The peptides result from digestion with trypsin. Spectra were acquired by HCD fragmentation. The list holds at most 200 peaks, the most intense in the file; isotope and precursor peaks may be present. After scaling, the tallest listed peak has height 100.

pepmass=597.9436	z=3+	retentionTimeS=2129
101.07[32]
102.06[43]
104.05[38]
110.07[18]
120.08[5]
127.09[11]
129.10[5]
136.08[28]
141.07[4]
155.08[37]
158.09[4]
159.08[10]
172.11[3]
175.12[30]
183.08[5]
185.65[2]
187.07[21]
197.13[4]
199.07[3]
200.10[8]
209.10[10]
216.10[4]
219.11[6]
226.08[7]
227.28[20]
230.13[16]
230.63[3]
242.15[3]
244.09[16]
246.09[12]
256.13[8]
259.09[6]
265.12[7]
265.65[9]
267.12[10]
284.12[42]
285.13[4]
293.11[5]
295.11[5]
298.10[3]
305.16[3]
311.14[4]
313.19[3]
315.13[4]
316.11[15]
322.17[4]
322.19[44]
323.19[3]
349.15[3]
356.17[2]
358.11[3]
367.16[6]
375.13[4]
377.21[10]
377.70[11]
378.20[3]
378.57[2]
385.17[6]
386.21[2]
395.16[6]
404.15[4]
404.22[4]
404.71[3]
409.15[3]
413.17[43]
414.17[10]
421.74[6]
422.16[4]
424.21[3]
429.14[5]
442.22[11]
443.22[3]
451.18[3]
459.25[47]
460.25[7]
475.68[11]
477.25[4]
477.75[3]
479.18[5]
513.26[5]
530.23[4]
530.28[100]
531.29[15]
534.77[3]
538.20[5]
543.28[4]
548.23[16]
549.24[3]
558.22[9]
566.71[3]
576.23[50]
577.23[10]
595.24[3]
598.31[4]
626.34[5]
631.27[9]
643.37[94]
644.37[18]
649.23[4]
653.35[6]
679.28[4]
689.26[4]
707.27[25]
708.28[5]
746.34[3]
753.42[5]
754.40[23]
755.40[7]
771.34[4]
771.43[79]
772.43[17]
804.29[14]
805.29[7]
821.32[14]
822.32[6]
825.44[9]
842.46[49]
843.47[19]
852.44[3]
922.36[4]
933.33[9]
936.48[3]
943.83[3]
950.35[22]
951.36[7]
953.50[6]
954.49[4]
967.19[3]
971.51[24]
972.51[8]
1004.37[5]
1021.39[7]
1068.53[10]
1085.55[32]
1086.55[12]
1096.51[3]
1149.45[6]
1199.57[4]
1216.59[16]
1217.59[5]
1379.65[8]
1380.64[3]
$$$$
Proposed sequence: PGEEYMNEAQLAHFR (99%)
Monoisotopic mass: 1790.8046 Da
Cleavages seen: 13 of 14
Precursor neutral mass: 1790.809 Da
Residues whose order the peaks leave open: P1-G2
Explained peaks: 530.28 [y4]; 643.37 [y5]; 771.43 [y6]; 576.23 [b5]; 842.46 [y7]; 459.25 [y3]; 322.19 [y2]; 102.06 [imm E]; 413.17 [b4]; 284.12 [b3]; 104.05 [imm M]; 155.08 [b2]; 1085.55 [y9]; 101.07 [imm Q]; 175.12 [y1]; 136.08 [imm Y]; 707.27 [b6]; 971.51 [y8]; 754.40 [y6-NH3]; 950.35 [b8]; 187.07 [internal GE]; 843.47 [y7 isotope]; 110.07 [imm H]; 644.37 [y5 isotope]; 772.43 [y6 isotope]; 244.09 [internal NE]; 1216.59 [y10]; 230.13 [y3(2+)]; 548.23 [a5]; 531.29 [y4 isotope]; 316.11 [internal GEE]; 821.32 [b7]; 804.29 [b7-NH3]; 1086.55 [y9 isotope]; 246.09 [internal MN]; 377.70 [y6-NH3(2+)]; 127.09 [a2]; 442.22 [y3-NH3]; 577.23 [b5 isotope]; 159.08 [internal GE-CO]; 1068.53 [y9-NH3]; 414.17 [b4 isotope]; 209.10 [internal AH]; 267.12 [internal YM-CO]; 265.65 [y4(2+)]; 825.44 [y7-NH3]; 558.22 [b5-H2O]; 933.33 [b8-NH3]; 1379.65 [y11]; 256.13 [a3]; 972.51 [y8 isotope]; 200.10 [internal AQ]; 951.36 [b8 isotope]; 1021.39 [b9]; 265.12 [internal EY-CO]; 460.25 [y3 isotope]; 805.29 [b7-NH3 isotope]; 755.40 [y6-NH3 isotope]; 226.08 [internal NE-H2O]; 395.16 [b4-H2O]; 259.09 [internal EE]; 1149.45 [b10]; 822.32 [b7 isotope]; 421.74 [y7(2+)]; 953.50 [y8-H2O]; 385.17 [a4]; 626.34 [y5-NH3]; 293.11 [internal EY]; 1004.37 [b9-NH3]; 513.26 [y4-NH3]; 1217.59 [y10 isotope]; 295.11 [internal YM]; 120.08 [imm F]; 708.28 [b6 isotope]; 538.20 [internal EYMN]; 479.18 [internal GEEY]; 477.25 [y8-H2O(2+)]; 315.13 [internal NEA]; 216.10 [internal NE-CO]; 422.16 [internal EEY]; 1199.57 [y10-NH3]; 689.26 [b6-H2O]; 679.28 [a6]; 158.09 [y1-NH3]; 543.28 [y9(2+)]; 375.13 [internal MNE]; 404.15 [internal EEY-H2O]; 922.36 [a8]; 305.16 [y2-NH3]; 378.20 [y6-NH3(2+) isotope]; 230.63 [y3(2+) isotope]; 298.10 [internal GEE-H2O]; 1380.64 [y11 isotope]; 549.24 [a5 isotope]; 746.34 [y12-NH3(2+)]; 172.11 [internal AQ-CO]; 534.77 [y9-NH3(2+)]; 443.22 [y3-NH3 isotope]; 477.75 [y8-H2O(2+) isotope]; 409.15 [internal YMN]; 242.15 [internal QL]; 323.19 [y2 isotope]; 313.19 [internal AQL]; 386.21 [y6(2+)]; 356.17 [internal AHF]